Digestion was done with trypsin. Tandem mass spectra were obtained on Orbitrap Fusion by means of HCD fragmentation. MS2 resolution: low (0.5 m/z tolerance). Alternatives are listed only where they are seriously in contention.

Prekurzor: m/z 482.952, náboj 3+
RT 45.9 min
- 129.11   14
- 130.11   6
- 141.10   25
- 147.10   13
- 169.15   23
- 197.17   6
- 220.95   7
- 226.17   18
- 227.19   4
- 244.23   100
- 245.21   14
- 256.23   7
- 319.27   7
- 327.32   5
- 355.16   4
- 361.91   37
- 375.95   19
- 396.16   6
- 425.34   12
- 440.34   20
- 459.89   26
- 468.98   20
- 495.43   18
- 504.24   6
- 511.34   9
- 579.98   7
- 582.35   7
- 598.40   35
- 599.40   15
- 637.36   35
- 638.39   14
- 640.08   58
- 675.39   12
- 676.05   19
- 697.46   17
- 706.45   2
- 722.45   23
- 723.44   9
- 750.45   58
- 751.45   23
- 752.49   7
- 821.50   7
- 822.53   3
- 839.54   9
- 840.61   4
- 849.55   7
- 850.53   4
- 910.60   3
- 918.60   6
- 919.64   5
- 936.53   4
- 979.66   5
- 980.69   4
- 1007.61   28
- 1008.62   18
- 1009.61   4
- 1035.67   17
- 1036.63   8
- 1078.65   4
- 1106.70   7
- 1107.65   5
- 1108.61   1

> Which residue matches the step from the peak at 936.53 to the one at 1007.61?
The observed gap, 71.08, agrees with the residue mass of alanine (A), 71.04.

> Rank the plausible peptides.
PAPRGTGIVSAPVPK
Conf.: very high, 99%

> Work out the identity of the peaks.
129.11 y1-H2O
141.10 a2
147.10 y1
169.15 b2
226.17 y2-H2O
244.23 y2
256.23 y5²⁺
319.27 b7²⁺
375.95 b8²⁺
425.34 b9²⁺ or y9-H2O²⁺
440.34 y4
459.89 b10-H2O²⁺
468.98 b10²⁺
495.43 b11-H2O²⁺
511.34 y5
582.35 y12-H2O²⁺
598.40 y6
599.40 y6 M+1
637.36 b7
638.39 b7 M+1
640.08 y13²⁺
675.39 y14²⁺
697.46 y7
750.45 b8
751.45 b8 M+1
849.55 b9
918.60 b10-H2O
936.53 b10
1007.61 b11
1008.62 b11 M+1